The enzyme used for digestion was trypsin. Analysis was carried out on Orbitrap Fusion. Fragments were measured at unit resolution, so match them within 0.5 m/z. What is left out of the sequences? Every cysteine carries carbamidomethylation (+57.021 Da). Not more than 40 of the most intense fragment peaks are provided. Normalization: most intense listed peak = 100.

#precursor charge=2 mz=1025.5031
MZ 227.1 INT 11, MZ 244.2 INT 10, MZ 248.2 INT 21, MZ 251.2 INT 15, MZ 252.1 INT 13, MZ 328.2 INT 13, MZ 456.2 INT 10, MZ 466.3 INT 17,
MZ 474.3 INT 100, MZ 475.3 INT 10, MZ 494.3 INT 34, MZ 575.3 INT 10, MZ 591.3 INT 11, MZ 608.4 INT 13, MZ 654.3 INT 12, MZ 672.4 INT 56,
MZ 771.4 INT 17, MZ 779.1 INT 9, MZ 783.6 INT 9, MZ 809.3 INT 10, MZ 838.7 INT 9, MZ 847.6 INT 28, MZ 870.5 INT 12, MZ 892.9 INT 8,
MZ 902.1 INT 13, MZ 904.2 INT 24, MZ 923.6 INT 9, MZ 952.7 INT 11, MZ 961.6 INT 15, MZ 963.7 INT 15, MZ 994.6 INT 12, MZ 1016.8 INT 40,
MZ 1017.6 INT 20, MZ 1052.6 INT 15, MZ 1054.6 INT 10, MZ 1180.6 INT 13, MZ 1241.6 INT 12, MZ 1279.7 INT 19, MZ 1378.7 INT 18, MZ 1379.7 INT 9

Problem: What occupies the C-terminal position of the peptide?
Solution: The residue is lysine (K).

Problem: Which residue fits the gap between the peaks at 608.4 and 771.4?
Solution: The gap comes to 163.0. The residue that fits is tyrosine (Y), residue mass 163.1.

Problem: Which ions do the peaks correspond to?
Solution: 248.2 y2+ | 474.3 y4+ | 575.3 y5+ | 672.4 y6+ | 809.3 y7+ | 923.6 y8+ | 1180.6 y10+ | 1279.7 y11+ | 779.1 y13++ | 847.6 y14++ | 904.2 y15++ | 961.6 y16++ | 244.2 b2+ | 494.3 b4+ | 608.4 b5+ | 771.4 b6+ | 870.5 b7+ | 1241.6 b10+ | 1378.7 b11+ | 902.1 b15++ | 456.2 y4-H2O+ | 654.3 y6-H2O+ | 227.1 b2-NH3+ | 591.3 b5-NH3+ | 466.3 a4+ | 952.7 b16++ or y16-H2O++ | 1016.8 precursor-H2O++ | 475.3 y4+ 13C | 1379.7 b11+ 13C

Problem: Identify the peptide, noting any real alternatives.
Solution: KDIHNYVEQNHPTPETK
Confidence: 99%